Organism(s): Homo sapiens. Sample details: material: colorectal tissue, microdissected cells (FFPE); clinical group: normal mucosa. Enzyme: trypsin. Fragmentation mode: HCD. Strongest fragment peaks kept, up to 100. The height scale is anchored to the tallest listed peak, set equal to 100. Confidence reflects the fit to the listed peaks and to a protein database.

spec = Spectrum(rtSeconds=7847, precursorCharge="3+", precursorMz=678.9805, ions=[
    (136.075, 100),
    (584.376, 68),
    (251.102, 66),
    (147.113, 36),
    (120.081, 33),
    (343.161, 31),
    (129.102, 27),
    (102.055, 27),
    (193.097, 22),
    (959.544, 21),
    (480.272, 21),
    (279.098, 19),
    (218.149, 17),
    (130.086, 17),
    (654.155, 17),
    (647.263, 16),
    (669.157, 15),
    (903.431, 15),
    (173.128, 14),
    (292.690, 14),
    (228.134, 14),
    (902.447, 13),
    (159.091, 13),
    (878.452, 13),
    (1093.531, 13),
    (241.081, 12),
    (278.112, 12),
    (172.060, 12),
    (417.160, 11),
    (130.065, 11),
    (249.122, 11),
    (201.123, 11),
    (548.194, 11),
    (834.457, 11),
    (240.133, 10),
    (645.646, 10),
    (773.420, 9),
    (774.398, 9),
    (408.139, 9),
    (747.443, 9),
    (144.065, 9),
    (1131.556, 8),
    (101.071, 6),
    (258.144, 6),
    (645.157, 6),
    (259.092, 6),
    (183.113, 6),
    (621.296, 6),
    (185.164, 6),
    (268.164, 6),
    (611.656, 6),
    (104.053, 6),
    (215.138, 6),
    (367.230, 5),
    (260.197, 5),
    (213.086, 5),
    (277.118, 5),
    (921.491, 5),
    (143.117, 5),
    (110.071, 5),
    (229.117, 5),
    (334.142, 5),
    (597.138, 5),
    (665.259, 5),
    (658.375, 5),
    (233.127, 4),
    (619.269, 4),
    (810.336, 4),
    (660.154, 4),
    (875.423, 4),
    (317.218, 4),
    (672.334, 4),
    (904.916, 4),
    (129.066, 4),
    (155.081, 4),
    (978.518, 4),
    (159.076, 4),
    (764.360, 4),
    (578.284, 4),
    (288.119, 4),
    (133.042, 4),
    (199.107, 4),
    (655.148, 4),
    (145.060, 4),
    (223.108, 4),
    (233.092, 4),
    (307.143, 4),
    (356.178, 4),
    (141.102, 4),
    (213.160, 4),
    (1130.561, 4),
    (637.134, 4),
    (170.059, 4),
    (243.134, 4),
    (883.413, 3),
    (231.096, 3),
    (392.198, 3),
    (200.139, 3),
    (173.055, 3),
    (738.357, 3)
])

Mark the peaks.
{"y1": 147.113, "y2": 218.149, "y3": 317.218, "y6": 584.376, "y6^2": 292.690, "y7": 747.443, "y8": 834.457, "y9": 921.491, "y10": 978.518, "y11": 1093.531, "b2": 279.098, "b3": 408.139, "y1-H2O": 129.102, "y1-NH3": 130.086, "y2-H2O": 200.139, "y2-NH3": 201.123, "b5-H2O": 548.194, "b6-H2O": 647.263, "b7-H2O": 810.336, "a2": 251.102, "int GTV-H2O": 240.133, "int GTV": 258.144, "int PGL": 268.164, "int EGT": 288.119, "int PGLV": 367.230, "imm E": 102.055, "imm Y": 136.075}

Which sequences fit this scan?
DYEGTVYNDGSSYPGLVAK
Assignment confidence: almost certain
Next best: none

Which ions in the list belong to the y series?
y1, y2, y3, y6, y7, y8, y9, y10 and y11.

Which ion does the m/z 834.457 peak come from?
The identity of the m/z 834.457 peak is y8: the last 8 residues (SYPGLVAK), charge 1+.